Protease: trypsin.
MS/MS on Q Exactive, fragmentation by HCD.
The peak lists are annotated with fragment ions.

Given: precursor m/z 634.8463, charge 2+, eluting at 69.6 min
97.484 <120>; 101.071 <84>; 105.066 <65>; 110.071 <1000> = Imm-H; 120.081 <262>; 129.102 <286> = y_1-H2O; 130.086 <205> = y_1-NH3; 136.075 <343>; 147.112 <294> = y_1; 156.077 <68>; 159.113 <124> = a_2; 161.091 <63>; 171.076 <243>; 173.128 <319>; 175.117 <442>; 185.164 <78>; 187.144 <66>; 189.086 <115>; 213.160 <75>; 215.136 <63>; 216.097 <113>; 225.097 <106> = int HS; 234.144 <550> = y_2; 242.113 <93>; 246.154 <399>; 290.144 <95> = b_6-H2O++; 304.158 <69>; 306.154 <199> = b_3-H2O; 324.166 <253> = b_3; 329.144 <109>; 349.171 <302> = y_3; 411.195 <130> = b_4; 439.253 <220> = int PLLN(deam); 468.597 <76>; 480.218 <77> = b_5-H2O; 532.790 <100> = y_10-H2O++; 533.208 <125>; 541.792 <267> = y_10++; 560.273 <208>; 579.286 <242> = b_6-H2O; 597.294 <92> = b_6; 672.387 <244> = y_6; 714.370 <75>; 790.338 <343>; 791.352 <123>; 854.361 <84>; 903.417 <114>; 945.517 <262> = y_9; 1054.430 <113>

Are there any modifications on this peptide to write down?
Yes. Reportable: deamidation on N10.

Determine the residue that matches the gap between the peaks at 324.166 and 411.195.
gap=87.029; residue=serine (S); residue mass=87.032

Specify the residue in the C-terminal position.
Lysine (K).

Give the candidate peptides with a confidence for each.
1. SVHSSVPLLN(deam)SK	firm